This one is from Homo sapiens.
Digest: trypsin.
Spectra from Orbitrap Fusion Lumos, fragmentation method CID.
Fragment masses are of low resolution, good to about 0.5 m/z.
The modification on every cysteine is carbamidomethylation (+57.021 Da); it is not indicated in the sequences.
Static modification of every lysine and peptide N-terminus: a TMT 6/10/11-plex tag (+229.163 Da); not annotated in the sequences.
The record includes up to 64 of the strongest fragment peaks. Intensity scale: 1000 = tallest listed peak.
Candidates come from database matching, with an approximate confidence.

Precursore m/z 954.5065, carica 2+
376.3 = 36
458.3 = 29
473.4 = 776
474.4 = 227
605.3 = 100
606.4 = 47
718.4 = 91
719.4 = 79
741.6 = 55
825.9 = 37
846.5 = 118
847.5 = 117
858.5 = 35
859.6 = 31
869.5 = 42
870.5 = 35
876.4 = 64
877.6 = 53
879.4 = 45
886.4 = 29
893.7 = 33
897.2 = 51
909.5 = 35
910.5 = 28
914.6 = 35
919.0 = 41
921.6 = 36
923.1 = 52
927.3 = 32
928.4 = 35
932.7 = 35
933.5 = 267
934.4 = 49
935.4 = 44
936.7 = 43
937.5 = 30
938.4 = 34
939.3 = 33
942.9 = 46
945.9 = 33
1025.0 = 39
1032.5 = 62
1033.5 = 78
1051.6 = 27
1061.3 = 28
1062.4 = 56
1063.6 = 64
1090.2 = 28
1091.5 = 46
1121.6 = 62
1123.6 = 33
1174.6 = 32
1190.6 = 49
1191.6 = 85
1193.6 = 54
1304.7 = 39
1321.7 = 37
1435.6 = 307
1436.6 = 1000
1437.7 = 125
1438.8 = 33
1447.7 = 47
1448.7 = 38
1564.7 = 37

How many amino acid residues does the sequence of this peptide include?
Residues: 11.

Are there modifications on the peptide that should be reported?
No reportable modification.

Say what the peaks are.
376.3 y1, 473.4 y2, 876.4 y5, 1190.6 y7, 458.3 b2, 605.3 b3, 718.4 b4, 846.5 b5, 1032.5 b6, 1435.6 b9, 1174.6 b7-H2O, 474.4 y2 13C, 606.4 b3 13C

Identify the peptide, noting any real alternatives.
DLFIQWCQDPK
Probability: 0.99